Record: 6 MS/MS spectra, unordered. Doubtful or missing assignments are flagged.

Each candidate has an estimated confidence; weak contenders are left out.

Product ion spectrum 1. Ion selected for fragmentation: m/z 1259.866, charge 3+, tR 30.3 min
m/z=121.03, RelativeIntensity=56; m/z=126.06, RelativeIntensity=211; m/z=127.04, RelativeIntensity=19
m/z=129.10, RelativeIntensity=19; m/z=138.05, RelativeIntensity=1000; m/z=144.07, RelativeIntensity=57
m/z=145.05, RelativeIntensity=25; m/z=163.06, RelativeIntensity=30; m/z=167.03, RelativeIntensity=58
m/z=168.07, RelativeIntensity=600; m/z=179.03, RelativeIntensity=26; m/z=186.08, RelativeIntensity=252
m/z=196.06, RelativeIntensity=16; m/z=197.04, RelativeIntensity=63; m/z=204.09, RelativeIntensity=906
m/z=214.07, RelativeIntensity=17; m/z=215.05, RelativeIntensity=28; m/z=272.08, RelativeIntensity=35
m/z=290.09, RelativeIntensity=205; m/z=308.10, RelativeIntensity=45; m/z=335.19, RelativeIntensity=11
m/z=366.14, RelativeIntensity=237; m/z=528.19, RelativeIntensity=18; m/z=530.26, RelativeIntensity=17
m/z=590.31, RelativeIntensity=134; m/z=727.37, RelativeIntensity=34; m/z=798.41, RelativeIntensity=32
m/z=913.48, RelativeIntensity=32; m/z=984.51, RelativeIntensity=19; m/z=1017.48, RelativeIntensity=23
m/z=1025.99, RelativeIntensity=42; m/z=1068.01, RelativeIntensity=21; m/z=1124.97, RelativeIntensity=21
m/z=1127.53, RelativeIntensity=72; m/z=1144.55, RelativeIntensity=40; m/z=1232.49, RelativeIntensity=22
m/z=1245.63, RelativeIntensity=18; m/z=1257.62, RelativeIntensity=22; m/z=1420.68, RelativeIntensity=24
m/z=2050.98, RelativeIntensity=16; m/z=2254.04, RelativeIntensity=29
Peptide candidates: unknown

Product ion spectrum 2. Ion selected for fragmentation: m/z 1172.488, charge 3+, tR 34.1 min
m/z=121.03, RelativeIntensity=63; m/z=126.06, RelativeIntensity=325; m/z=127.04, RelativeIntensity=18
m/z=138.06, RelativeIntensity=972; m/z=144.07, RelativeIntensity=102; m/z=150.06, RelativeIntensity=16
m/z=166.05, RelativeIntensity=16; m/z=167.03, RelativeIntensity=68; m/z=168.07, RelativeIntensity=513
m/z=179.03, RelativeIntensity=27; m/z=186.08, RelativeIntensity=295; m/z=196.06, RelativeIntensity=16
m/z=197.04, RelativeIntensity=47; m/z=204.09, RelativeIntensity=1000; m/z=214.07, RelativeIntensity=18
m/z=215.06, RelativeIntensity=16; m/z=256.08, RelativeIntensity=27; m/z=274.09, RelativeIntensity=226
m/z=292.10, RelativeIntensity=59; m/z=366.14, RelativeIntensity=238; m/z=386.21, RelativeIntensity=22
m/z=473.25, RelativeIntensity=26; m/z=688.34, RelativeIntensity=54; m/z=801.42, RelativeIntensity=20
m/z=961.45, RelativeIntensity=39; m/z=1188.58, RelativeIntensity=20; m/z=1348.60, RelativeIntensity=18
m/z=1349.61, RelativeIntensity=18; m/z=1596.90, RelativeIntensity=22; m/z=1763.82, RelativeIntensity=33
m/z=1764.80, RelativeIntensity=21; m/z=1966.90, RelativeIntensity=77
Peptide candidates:
* NSTLC(cam)NLC(cam)IGSASGPGR plus an N-glycan of composition HexNAc4Hex4NeuAc1 (+1751.624 Da), site not determined | strong, 90%
Fragment ions:
m/z=121.03, RelativeIntensity=63, label=unknown; m/z=126.06, RelativeIntensity=325, label=unknown; m/z=127.04, RelativeIntensity=18, label=unknown
m/z=138.06, RelativeIntensity=972, label=oxonium HexNAc fragment; m/z=144.07, RelativeIntensity=102, label=oxonium HexNAc fragment; m/z=150.06, RelativeIntensity=16, label=unknown
m/z=166.05, RelativeIntensity=16, label=unknown; m/z=167.03, RelativeIntensity=68, label=unknown; m/z=168.07, RelativeIntensity=513, label=oxonium HexNAc-2H2O
m/z=179.03, RelativeIntensity=27, label=unknown; m/z=186.08, RelativeIntensity=295, label=oxonium HexNAc-H2O; m/z=196.06, RelativeIntensity=16, label=unknown
m/z=197.04, RelativeIntensity=47, label=unknown; m/z=204.09, RelativeIntensity=1000, label=oxonium HexNAc; m/z=214.07, RelativeIntensity=18, label=unknown
m/z=215.06, RelativeIntensity=16, label=unknown; m/z=256.08, RelativeIntensity=27, label=unknown; m/z=274.09, RelativeIntensity=226, label=oxonium NeuAc-H2O
m/z=292.10, RelativeIntensity=59, label=oxonium NeuAc; m/z=366.14, RelativeIntensity=238, label=oxonium HexHexNAc; m/z=386.21, RelativeIntensity=22, label=y4
m/z=473.25, RelativeIntensity=26, label=y5; m/z=688.34, RelativeIntensity=54, label=y8; m/z=801.42, RelativeIntensity=20, label=y9
m/z=961.45, RelativeIntensity=39, label=y10; m/z=1188.58, RelativeIntensity=20, label=y12; m/z=1348.60, RelativeIntensity=18, label=y13
m/z=1349.61, RelativeIntensity=18, label=y13 M+1; m/z=1596.90, RelativeIntensity=22, label=unknown; m/z=1763.82, RelativeIntensity=33, label=Y0
m/z=1764.80, RelativeIntensity=21, label=unknown; m/z=1966.90, RelativeIntensity=77, label=Y1

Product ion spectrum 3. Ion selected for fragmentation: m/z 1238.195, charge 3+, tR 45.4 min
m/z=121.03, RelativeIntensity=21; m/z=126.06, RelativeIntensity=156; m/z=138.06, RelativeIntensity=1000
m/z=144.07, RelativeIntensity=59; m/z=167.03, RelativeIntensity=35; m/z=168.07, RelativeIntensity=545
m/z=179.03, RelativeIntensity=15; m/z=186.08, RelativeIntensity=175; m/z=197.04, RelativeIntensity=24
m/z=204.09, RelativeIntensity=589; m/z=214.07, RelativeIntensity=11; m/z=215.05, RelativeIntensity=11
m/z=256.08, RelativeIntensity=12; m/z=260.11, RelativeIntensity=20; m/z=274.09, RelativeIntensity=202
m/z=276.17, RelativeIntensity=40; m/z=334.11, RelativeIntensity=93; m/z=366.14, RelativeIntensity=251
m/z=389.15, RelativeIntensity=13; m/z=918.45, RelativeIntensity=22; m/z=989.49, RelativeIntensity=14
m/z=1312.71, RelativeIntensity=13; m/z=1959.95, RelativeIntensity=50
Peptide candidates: unidentified

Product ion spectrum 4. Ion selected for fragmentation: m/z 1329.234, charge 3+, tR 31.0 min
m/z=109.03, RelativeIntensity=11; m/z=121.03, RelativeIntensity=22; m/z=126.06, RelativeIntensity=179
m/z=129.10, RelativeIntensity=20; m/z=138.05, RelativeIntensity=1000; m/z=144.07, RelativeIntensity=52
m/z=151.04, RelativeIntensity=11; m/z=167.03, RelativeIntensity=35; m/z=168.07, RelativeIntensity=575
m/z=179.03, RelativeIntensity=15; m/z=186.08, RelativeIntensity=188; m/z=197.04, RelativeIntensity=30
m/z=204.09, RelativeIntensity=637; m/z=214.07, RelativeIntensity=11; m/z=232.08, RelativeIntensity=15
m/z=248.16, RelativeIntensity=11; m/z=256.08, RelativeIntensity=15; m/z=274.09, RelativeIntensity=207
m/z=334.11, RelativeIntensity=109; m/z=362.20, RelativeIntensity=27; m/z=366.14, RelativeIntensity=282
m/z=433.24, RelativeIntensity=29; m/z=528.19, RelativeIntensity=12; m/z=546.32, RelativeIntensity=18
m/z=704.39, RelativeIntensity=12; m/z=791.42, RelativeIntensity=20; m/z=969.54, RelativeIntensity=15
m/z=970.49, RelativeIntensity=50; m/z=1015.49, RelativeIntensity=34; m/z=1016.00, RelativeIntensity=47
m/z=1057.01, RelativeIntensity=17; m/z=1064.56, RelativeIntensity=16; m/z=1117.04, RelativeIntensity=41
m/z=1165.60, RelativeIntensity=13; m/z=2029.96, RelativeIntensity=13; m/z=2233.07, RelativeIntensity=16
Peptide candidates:
* VKDFNC(cam)TTSSVSSALANTK, glycosylated (about 1956 Da of glycan, composition uncertain) | strong, 90%
Fragment ions:
m/z=109.03, RelativeIntensity=11, label=unknown; m/z=121.03, RelativeIntensity=22, label=unknown; m/z=126.06, RelativeIntensity=179, label=unknown
m/z=129.10, RelativeIntensity=20, label=y1-18; m/z=138.05, RelativeIntensity=1000, label=oxonium HexNAc fragment; m/z=144.07, RelativeIntensity=52, label=oxonium HexNAc fragment
m/z=151.04, RelativeIntensity=11, label=unknown; m/z=167.03, RelativeIntensity=35, label=unknown; m/z=168.07, RelativeIntensity=575, label=oxonium HexNAc-2H2O
m/z=179.03, RelativeIntensity=15, label=unknown; m/z=186.08, RelativeIntensity=188, label=oxonium HexNAc-H2O; m/z=197.04, RelativeIntensity=30, label=unknown
m/z=204.09, RelativeIntensity=637, label=oxonium HexNAc; m/z=214.07, RelativeIntensity=11, label=unknown; m/z=232.08, RelativeIntensity=15, label=unknown
m/z=248.16, RelativeIntensity=11, label=y2; m/z=256.08, RelativeIntensity=15, label=unknown; m/z=274.09, RelativeIntensity=207, label=unknown
m/z=334.11, RelativeIntensity=109, label=unknown; m/z=362.20, RelativeIntensity=27, label=y3; m/z=366.14, RelativeIntensity=282, label=oxonium HexHexNAc
m/z=433.24, RelativeIntensity=29, label=y4; m/z=528.19, RelativeIntensity=12, label=oxonium Hex2HexNAc; m/z=546.32, RelativeIntensity=18, label=y5
m/z=704.39, RelativeIntensity=12, label=y7; m/z=791.42, RelativeIntensity=20, label=y8; m/z=969.54, RelativeIntensity=15, label=unknown
m/z=970.49, RelativeIntensity=50, label=unknown; m/z=1015.49, RelativeIntensity=34, label=Y0^2; m/z=1016.00, RelativeIntensity=47, label=Y0^2 M+1
m/z=1057.01, RelativeIntensity=17, label=unknown; m/z=1064.56, RelativeIntensity=16, label=y11; m/z=1117.04, RelativeIntensity=41, label=Y1^2
m/z=1165.60, RelativeIntensity=13, label=y12; m/z=2029.96, RelativeIntensity=13, label=unknown; m/z=2233.07, RelativeIntensity=16, label=Y1

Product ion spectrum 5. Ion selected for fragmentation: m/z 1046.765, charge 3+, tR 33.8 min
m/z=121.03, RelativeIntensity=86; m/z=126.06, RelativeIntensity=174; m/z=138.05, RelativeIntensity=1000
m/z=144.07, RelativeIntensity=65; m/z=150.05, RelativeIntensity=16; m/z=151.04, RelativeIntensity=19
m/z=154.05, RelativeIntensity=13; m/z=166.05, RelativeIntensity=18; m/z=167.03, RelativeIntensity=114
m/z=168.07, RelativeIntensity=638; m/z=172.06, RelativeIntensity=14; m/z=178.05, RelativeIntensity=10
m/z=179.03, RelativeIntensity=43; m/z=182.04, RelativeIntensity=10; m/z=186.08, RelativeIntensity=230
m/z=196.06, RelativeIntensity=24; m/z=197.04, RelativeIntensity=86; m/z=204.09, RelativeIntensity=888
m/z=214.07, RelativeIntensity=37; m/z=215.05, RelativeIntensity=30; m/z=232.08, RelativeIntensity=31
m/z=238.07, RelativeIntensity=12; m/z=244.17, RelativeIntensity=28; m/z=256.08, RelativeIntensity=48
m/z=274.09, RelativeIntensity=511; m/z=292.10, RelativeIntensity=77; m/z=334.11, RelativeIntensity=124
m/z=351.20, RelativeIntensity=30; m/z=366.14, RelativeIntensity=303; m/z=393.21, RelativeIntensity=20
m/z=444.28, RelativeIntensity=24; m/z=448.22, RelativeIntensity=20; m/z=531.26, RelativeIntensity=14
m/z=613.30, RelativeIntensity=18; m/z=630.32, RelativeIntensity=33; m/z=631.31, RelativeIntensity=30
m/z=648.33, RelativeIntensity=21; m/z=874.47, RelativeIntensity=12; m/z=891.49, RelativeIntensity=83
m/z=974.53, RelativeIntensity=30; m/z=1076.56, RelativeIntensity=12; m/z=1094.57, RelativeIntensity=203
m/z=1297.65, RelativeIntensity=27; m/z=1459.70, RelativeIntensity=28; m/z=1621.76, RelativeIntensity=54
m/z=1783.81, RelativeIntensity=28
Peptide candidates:
* YAN(HexNAc5Hex4NeuAc2)VSLPK via the M+1 peak | strong, 90%
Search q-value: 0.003
From protein: Serpin family A member 1 (SERPINA1, A0A5F5PRE7)
Location: 310-317
Fragment ions:
m/z=121.03, RelativeIntensity=86, label=unknown; m/z=126.06, RelativeIntensity=174, label=unknown; m/z=138.05, RelativeIntensity=1000, label=oxonium HexNAc fragment
m/z=144.07, RelativeIntensity=65, label=oxonium HexNAc fragment; m/z=150.05, RelativeIntensity=16, label=unknown; m/z=151.04, RelativeIntensity=19, label=unknown
m/z=154.05, RelativeIntensity=13, label=unknown; m/z=166.05, RelativeIntensity=18, label=unknown; m/z=167.03, RelativeIntensity=114, label=unknown
m/z=168.07, RelativeIntensity=638, label=oxonium HexNAc-2H2O; m/z=172.06, RelativeIntensity=14, label=unknown; m/z=178.05, RelativeIntensity=10, label=unknown
m/z=179.03, RelativeIntensity=43, label=unknown; m/z=182.04, RelativeIntensity=10, label=unknown; m/z=186.08, RelativeIntensity=230, label=oxonium HexNAc-H2O
m/z=196.06, RelativeIntensity=24, label=unknown; m/z=197.04, RelativeIntensity=86, label=unknown; m/z=204.09, RelativeIntensity=888, label=oxonium HexNAc
m/z=214.07, RelativeIntensity=37, label=unknown; m/z=215.05, RelativeIntensity=30, label=unknown; m/z=232.08, RelativeIntensity=31, label=unknown
m/z=238.07, RelativeIntensity=12, label=unknown; m/z=244.17, RelativeIntensity=28, label=y2; m/z=256.08, RelativeIntensity=48, label=unknown
m/z=274.09, RelativeIntensity=511, label=oxonium NeuAc-H2O; m/z=292.10, RelativeIntensity=77, label=oxonium NeuAc; m/z=334.11, RelativeIntensity=124, label=unknown
m/z=351.20, RelativeIntensity=30, label=unknown; m/z=366.14, RelativeIntensity=303, label=oxonium HexHexNAc; m/z=393.21, RelativeIntensity=20, label=unknown
m/z=444.28, RelativeIntensity=24, label=y4; m/z=448.22, RelativeIntensity=20, label=b4; m/z=531.26, RelativeIntensity=14, label=unknown
m/z=613.30, RelativeIntensity=18, label=unknown; m/z=630.32, RelativeIntensity=33, label=b6-18; m/z=631.31, RelativeIntensity=30, label=b6-17
m/z=648.33, RelativeIntensity=21, label=b6; m/z=874.47, RelativeIntensity=12, label=unknown; m/z=891.49, RelativeIntensity=83, label=Y0
m/z=974.53, RelativeIntensity=30, label=unknown; m/z=1076.56, RelativeIntensity=12, label=unknown; m/z=1094.57, RelativeIntensity=203, label=Y1
m/z=1297.65, RelativeIntensity=27, label=Y2; m/z=1459.70, RelativeIntensity=28, label=Y3; m/z=1621.76, RelativeIntensity=54, label=Y4
m/z=1783.81, RelativeIntensity=28, label=Y5

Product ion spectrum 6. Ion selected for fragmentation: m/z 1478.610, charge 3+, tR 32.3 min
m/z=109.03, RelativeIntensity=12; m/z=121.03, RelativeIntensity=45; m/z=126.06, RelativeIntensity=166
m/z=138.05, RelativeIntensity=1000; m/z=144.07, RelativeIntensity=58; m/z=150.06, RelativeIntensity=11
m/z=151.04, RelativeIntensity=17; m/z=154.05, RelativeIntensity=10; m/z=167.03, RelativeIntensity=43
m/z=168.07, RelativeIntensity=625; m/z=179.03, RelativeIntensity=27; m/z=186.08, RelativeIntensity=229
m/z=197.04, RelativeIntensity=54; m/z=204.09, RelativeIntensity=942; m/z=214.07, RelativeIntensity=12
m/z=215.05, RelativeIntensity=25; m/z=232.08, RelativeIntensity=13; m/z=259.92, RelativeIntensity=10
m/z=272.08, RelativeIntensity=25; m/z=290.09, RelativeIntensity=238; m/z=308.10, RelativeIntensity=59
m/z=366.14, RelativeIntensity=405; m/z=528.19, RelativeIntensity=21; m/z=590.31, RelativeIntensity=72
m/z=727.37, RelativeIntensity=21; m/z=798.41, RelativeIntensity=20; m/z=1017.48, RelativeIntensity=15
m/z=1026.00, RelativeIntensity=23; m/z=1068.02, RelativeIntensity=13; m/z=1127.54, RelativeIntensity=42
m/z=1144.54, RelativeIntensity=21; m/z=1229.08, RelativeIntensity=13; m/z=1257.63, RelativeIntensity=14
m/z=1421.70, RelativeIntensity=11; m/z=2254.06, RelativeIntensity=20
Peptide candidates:
* SSLNQTYIC(cam)SVAHPASSTK, glycosylated (about 2383 Da of glycan, composition uncertain) | strong, 90%
Fragment ions:
m/z=109.03, RelativeIntensity=12, label=unknown; m/z=121.03, RelativeIntensity=45, label=unknown; m/z=126.06, RelativeIntensity=166, label=unknown
m/z=138.05, RelativeIntensity=1000, label=oxonium HexNAc fragment; m/z=144.07, RelativeIntensity=58, label=oxonium HexNAc fragment; m/z=150.06, RelativeIntensity=11, label=unknown
m/z=151.04, RelativeIntensity=17, label=unknown; m/z=154.05, RelativeIntensity=10, label=unknown; m/z=167.03, RelativeIntensity=43, label=unknown
m/z=168.07, RelativeIntensity=625, label=oxonium HexNAc-2H2O; m/z=179.03, RelativeIntensity=27, label=unknown; m/z=186.08, RelativeIntensity=229, label=oxonium HexNAc-H2O
m/z=197.04, RelativeIntensity=54, label=unknown; m/z=204.09, RelativeIntensity=942, label=oxonium HexNAc; m/z=214.07, RelativeIntensity=12, label=unknown
m/z=215.05, RelativeIntensity=25, label=unknown; m/z=232.08, RelativeIntensity=13, label=unknown; m/z=259.92, RelativeIntensity=10, label=unknown
m/z=272.08, RelativeIntensity=25, label=unknown; m/z=290.09, RelativeIntensity=238, label=oxonium NeuGc-H2O; m/z=308.10, RelativeIntensity=59, label=oxonium NeuGc
m/z=366.14, RelativeIntensity=405, label=oxonium HexHexNAc; m/z=528.19, RelativeIntensity=21, label=oxonium Hex2HexNAc; m/z=590.31, RelativeIntensity=72, label=y6
m/z=727.37, RelativeIntensity=21, label=y7; m/z=798.41, RelativeIntensity=20, label=y8; m/z=1017.48, RelativeIntensity=15, label=unknown
m/z=1026.00, RelativeIntensity=23, label=Y0^2; m/z=1068.02, RelativeIntensity=13, label=unknown; m/z=1127.54, RelativeIntensity=42, label=unknown
m/z=1144.54, RelativeIntensity=21, label=y11; m/z=1229.08, RelativeIntensity=13, label=Y2^2; m/z=1257.63, RelativeIntensity=14, label=y12
m/z=1421.70, RelativeIntensity=11, label=unknown; m/z=2254.06, RelativeIntensity=20, label=Y1

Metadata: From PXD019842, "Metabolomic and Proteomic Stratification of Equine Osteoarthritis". Sample organism: Equus caballus. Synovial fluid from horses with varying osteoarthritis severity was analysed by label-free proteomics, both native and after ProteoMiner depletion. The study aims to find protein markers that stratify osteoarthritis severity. Digestion of the proteins employed trypsin. Acquired on Q Exactive.